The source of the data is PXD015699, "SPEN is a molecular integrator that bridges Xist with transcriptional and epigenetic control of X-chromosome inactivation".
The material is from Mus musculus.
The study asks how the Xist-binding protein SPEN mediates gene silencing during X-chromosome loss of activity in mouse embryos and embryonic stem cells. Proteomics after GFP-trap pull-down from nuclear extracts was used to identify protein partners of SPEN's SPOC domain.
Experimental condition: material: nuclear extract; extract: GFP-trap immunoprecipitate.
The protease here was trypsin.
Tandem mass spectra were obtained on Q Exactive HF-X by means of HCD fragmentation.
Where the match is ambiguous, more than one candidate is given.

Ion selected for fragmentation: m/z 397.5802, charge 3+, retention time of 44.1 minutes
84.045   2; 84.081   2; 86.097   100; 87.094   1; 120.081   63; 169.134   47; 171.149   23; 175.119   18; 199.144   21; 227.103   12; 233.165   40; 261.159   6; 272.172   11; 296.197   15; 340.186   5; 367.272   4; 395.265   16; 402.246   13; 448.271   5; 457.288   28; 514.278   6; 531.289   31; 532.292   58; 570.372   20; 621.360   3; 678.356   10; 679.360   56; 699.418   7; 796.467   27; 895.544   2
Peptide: PVVVPELGKPR - 99%
Modifications: none; Intensity explained: 56%; Bond coverage: 7 of 10; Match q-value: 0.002; Protein match: Nuclear receptor corepressor 2 (Ncor2, Q9WU42); Position in protein: 1497-1507; Taxon: Mus musculus; Measured neutral mass: 1189.719 Da; Cleavage: one end was not made by the enzyme; Stretches of unproven order: P1-V3, G8-K9
Fragment annotation:
- imm L/I, 86.097
- a2, 169.134
- y4, 457.288
- y7, 796.467
- VV-CO internal, 171.149
- VV internal, 199.144
- y5, 570.372
- y1, 175.119
- b4, 395.265
- b3, 296.197
- PE internal, 227.103
- y2, 272.172
- y6, 699.418
- y8^2, 448.271
- PEL internal, 340.186
- a4, 367.272
- b6, 621.360
- imm K-NH3, 84.081
- y8, 895.544
- imm E-H2O, 84.045